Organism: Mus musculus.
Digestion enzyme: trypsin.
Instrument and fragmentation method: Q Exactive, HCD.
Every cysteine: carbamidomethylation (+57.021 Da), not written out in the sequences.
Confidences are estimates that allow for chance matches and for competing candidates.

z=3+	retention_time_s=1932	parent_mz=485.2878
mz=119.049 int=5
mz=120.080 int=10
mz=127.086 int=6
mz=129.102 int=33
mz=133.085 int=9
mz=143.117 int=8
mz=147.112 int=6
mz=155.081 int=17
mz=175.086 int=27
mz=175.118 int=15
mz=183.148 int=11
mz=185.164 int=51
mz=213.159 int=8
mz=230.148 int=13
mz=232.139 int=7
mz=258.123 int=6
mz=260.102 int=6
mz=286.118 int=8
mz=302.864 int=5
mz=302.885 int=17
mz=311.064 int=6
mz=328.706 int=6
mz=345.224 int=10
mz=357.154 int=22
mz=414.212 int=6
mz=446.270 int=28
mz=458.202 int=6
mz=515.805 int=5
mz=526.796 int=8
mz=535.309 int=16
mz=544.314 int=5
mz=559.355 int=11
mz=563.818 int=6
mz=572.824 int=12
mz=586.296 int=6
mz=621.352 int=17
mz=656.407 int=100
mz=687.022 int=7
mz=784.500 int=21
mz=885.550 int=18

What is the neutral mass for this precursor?
In daltons, 1452.842, from (m/z − 1.00728) × 3.

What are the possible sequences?
* LVPGW[+15.9949]TKPITIGR [strong]

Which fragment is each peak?
127.09 -> internal PG-CO, 155.08 -> internal PG, 175.12 -> y1, 185.16 -> a2, 213.16 -> b2, 230.15 -> internal TK, 232.14 -> y2, 260.10 -> internal GW[+15.9949], 328.71 -> y6++, 345.22 -> y3, 357.15 -> internal PGW[+15.9949], 446.27 -> y4, 458.20 -> internal PGW[+15.9949]T, 535.31 -> y9-H2O++, 544.31 -> y9++, 559.36 -> y5, 563.82 -> y10-H2O++, 572.82 -> y10++, 586.30 -> internal PGW[+15.9949]TK, 621.35 -> y11++, 656.41 -> y6, 784.50 -> y7, 885.55 -> y8

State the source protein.
Isocitrate dehydrogenase [NADP], mitochondrial (Idh2, P54071), residues 160 to 172.

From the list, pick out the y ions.
y1, y2, y3, y4, y5, y6, y7, y8, y9, y10 and y11.

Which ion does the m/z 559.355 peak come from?
For m/z 559.355, the assignment is y5: the last 5 residues (ITIGR), charge 1+.

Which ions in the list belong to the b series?
b2.